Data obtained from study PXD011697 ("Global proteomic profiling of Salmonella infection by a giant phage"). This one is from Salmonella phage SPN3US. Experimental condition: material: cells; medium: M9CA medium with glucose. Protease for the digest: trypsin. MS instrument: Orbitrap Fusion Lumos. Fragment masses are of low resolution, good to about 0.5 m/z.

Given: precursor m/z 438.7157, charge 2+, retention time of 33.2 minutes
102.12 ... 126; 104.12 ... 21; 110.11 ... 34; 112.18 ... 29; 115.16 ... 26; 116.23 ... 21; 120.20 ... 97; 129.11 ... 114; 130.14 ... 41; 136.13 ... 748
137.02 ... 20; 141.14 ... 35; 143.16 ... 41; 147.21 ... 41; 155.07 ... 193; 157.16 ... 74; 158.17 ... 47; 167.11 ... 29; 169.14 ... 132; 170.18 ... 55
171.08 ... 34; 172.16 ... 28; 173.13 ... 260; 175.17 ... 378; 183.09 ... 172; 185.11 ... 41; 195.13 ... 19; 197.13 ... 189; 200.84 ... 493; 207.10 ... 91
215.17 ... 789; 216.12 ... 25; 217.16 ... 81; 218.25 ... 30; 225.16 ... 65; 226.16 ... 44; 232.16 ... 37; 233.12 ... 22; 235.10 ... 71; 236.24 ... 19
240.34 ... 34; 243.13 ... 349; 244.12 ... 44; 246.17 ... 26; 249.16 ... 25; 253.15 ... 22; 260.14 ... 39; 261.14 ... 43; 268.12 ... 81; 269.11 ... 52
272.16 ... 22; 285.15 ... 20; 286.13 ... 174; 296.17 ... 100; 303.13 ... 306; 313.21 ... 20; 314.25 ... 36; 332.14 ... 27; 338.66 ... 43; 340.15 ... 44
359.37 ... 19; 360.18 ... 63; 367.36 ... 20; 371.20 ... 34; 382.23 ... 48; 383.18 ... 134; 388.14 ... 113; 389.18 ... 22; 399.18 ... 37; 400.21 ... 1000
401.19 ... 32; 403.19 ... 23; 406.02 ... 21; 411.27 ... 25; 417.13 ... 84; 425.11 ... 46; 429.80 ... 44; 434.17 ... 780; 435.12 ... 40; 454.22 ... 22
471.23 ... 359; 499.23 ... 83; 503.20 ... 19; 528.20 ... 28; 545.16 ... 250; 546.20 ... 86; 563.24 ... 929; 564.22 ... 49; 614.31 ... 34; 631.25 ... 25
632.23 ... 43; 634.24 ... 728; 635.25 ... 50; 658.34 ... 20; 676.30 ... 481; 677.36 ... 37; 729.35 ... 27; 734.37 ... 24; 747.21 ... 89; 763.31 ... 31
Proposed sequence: EALEMQR 99%
Modifications: none
Molecular formula: C35H61N11O13S
Calculated mass: 875.4171 Da
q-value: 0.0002
Precursor neutral mass: 875.417 Da
Matched peaks:
102.12  a1
173.13  a2
175.17  y1
183.09  b2-H2O
285.15  y2-H2O
286.13  a3 or y2-NH3
296.17  b3-H2O
303.13  y2
417.13  y3-NH3
434.17  y3
435.12  y3+i
545.16  y4-H2O
563.24  y4
564.22  y4+i
658.34  y5-H2O
676.30  y5
677.36  y5+i
729.35  y6-H2O
747.21  y6